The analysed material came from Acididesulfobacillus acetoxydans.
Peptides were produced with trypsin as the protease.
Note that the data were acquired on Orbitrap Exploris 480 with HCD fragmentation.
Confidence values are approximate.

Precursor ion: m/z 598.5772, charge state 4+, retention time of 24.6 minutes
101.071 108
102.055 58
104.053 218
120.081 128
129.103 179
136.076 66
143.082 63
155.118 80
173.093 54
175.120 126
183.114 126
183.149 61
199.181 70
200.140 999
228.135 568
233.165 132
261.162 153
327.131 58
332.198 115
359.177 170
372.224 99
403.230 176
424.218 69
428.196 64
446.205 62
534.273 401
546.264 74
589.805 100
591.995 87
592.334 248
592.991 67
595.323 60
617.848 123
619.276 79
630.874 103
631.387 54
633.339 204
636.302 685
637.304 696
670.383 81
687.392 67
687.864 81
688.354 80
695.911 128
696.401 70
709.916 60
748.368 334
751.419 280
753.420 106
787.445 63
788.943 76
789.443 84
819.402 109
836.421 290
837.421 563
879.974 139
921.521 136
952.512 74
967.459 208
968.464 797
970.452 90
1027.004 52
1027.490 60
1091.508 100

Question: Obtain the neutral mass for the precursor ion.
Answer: In daltons, 2390.280, from (m/z − 1.00728) × 4.

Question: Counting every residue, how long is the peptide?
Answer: Residues: 22.

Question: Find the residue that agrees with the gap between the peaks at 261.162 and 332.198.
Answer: Observed 71.036, residue mass 71.037, matched to alanine (A).

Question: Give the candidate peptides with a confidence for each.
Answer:
1. IFAVAKKENISTAQAADVMLDR, probability 99%

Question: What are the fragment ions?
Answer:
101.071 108 imm Q
102.055 58 imm E
104.053 218 imm M
120.081 128 imm F
129.103 179 ?
136.076 66 ?
143.082 63 ?
155.118 80 ?
173.093 54 ?
175.120 126 y1
183.114 126 ?
183.149 61 ?
199.181 70 ?
200.140 999 ?
228.135 568 ?
233.165 132 a2
261.162 153 b2
327.131 58 ?
332.198 115 b3
359.177 170 ?
372.224 99 b10 3+
403.230 176 y3
424.218 69 ?
428.196 64 ?
446.205 62 ?
534.273 401 y4
546.264 74 ?
589.805 100 ?
591.995 87 ?
592.334 248 ?
592.991 67 ?
595.323 60 ?
617.848 123 ?
619.276 79 ?
630.874 103 ?
631.387 54 ?
633.339 204 y5
636.302 685 ?
637.304 696 ?
670.383 81 ?
687.392 67 b13 2+
687.864 81 ?
688.354 80 ?
695.911 128 ?
696.401 70 ?
709.916 60 ?
748.368 334 y6
751.419 280 b14 2+
753.420 106 ?
787.445 63 ?
788.943 76 ?
789.443 84 ?
819.402 109 y7
836.421 290 ?
837.421 563 ?
879.974 139 b17 2+
921.521 136 ?
952.512 74 ?
967.459 208 ?
968.464 797 ?
970.452 90 ?
1027.004 52 ?
1027.490 60 ?
1091.508 100 ?
Likely also present: NLMSIPDNYK [z=2] - b2 = 228.135; b3 = 359.177; y3 = 424.218; b4 = 446.205; y5 = 636.302; y7 = 836.421; y8 = 967.459